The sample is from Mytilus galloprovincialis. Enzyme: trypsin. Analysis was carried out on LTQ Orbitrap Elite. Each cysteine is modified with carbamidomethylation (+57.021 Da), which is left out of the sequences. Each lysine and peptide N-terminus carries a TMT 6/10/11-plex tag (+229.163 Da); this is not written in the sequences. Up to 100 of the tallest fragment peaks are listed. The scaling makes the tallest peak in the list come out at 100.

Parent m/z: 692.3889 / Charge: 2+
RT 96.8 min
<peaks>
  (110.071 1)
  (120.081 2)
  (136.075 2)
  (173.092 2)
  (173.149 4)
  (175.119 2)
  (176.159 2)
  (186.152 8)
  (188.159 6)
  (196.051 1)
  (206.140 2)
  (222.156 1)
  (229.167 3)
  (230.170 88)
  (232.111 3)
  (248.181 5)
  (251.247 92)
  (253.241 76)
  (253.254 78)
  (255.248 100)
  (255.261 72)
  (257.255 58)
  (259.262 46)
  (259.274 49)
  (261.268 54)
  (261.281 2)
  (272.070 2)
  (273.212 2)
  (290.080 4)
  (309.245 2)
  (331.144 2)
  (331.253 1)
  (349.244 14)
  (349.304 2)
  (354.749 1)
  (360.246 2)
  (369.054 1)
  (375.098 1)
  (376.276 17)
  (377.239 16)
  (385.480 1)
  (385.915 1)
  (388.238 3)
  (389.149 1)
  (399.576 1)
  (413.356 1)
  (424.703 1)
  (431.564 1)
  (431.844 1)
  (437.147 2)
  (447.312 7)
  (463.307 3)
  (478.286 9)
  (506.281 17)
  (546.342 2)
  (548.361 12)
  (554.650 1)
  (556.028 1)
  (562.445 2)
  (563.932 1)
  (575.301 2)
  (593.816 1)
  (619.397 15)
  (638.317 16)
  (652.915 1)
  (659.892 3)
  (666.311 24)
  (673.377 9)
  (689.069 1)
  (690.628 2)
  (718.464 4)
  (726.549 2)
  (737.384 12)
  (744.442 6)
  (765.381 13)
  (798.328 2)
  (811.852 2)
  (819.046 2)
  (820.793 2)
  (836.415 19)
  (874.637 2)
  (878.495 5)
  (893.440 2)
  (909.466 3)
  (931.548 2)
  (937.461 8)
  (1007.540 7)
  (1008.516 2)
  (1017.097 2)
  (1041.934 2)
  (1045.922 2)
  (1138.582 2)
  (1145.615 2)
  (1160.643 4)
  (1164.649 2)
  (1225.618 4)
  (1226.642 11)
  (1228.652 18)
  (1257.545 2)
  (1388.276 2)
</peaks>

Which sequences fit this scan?
FECVATAK
Probability: 0.99

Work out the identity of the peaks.
- 120.081: imm F
- 230.170: cleaved tag
- 349.244: a1+
- 376.276: y1+
- 377.239: b1+
- 447.312: y2+
- 478.286: a2+
- 506.281: b2+
- 548.361: y3+
- 619.397: y4+
- 638.317: a3+
- 666.311: b3+
- 718.464: y5+
- 737.384: a4+
- 765.381: b4+
- 836.415: b5+
- 878.495: y6+
- 909.466: a6+
- 937.461: b6+
- 1007.540: y7+